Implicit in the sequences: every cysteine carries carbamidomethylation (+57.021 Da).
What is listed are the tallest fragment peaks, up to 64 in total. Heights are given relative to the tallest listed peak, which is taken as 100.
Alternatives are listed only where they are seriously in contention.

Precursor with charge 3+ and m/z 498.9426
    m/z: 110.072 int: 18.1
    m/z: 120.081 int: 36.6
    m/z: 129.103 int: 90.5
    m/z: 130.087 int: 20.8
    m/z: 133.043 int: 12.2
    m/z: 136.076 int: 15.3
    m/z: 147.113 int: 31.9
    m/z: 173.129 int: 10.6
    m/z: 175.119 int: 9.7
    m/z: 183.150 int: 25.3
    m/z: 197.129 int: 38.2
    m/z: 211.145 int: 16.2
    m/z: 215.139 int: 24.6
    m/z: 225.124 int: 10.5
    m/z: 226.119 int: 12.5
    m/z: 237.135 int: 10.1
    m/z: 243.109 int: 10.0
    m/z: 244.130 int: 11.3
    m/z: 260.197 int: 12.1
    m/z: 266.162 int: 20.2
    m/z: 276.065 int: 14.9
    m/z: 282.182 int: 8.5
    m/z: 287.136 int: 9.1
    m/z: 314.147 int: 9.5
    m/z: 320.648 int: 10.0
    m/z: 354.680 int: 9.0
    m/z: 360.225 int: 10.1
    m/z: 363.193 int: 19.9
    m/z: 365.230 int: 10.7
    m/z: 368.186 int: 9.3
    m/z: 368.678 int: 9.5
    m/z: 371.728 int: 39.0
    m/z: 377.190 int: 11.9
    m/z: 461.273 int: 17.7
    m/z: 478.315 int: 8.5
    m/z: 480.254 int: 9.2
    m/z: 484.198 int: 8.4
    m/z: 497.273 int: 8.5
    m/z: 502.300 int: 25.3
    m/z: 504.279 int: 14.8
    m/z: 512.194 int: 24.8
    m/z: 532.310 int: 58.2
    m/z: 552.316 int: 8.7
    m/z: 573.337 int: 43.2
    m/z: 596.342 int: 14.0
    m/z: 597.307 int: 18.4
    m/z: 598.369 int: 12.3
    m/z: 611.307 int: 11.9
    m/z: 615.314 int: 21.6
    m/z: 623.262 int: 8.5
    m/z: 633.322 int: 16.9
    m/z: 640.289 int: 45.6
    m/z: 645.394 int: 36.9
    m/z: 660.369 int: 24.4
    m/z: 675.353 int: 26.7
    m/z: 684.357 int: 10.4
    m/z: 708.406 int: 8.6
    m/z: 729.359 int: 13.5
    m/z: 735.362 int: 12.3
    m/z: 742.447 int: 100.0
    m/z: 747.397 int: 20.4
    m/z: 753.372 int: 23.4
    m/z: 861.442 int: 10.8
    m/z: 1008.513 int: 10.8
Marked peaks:
110.072,imm. H
129.103,y1-H2O+
130.087,y1-NH3+
133.043,a1+
147.113,y1+
183.150,internal IP-CO
211.145,internal IP
237.135,internal VH
266.162,internal HK
276.065,b2+
282.182,internal PLA
287.136,internal ATN
320.648,b5++
360.225,y3+
365.230,internal VHK
368.186,b6-H2O++
368.678,b6-NH3++
371.728,y7++
377.190,b6++
461.273,y4+
478.315,internal VHKI
480.254,internal DVHK
484.198,a4+
497.273,internal PLATN
512.194,b4+
532.310,y5+
596.342,internal PLATNV
623.262,b5-NH3+
640.289,b5+
645.394,y6+
735.362,b6-H2O+
742.447,y7+
753.372,b6+
Peptide call: CDVHKIPLATNVK
Est. probability: 0.99
PTMs: only the fixed ones
Chemical formula: C65H111N19O19S
Calculated monoisotopic mass: 1493.8024 Da
Precursor mass error: +2.4 ppm
Observed mass: 1493.806 Da

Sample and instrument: The sample under study is from Borreliella burgdorferi. Experimental condition: run type: fraction series; strain: B31-5A4; extract: total proteome, high pH reversed-phase fractionation; fraction: fraction 13.